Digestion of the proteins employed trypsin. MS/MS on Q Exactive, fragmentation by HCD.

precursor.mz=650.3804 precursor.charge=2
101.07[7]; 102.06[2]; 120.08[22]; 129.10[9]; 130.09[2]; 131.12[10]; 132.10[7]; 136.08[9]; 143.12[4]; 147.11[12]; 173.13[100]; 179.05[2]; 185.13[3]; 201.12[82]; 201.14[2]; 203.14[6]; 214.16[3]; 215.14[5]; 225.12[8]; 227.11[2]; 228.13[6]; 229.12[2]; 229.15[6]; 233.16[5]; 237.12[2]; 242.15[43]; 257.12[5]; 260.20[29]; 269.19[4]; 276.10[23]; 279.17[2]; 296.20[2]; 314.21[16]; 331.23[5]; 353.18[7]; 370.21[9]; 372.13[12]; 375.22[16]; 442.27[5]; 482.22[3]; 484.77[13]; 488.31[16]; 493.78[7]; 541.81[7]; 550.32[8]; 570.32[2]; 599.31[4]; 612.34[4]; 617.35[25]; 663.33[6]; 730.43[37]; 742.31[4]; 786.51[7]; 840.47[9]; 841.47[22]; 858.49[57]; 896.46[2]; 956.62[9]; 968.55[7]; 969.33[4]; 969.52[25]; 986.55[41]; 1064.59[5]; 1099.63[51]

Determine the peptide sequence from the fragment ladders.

Neutral mass 1298.746 Da (precursor m/z 650.3804, 2+).

The y-ion series, read from the C-terminus, with a start of 19.018 (water plus a proton):
y1 147.11: +128.09 = K
y2 260.20: +113.09 = L/I
y3 375.22: +115.02 = D
y4 488.31: +113.09 = L/I
y5 617.35: +129.04 = E
y6 730.43: +113.08 = L/I
y7 858.49: +128.06 = Q
y8 986.55: +128.06 = Q
y9 1099.63: +113.08 = L/I
What is left from the last y ion to MH+: 200.12 = possibly L/I + S, or T + V (order not shown)

b ladder, read from the N-terminal end, beginning with a proton (1.007):
b2 201.12: +200.11 = possibly L/I + S, or T + V (order not shown)
b3 314.21: +113.09 = L/I
b4 442.27: +128.06 = Q
b5 570.32: +128.05 = Q

Result: [gap 200.11]LQQLELDLK, incomplete where a mass is shown. Mass does not tell L from I, so L stands for either.

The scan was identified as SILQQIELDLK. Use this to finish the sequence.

200.11 Da is SI, whose residues add up to 200.116.
Its calculated mass is 1298.745 Da, and the precursor gives 1298.746.

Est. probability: 99%
Assigned peaks:
101.07 immonium Q
102.06 immonium E
129.10 y1-H2O
130.09 y1-NH3
147.11 y1
173.13 a2
201.12 b2
214.16 internal LQ-CO
229.12 internal LD
242.15 internal LQ
257.12 internal QQ
260.20 y2
296.20 b3-H2O
314.21 b3
370.21 internal LQQ
375.22 y3
442.27 b4
484.77 y8-H2O++
488.31 y4
493.78 y8++
541.81 y9-NH3++
550.32 y9++
570.32 b5
617.35 y5
730.43 y6
841.47 y7-NH3
858.49 y7
968.55 y8-H2O
969.52 y8-NH3
986.55 y8
1099.63 y9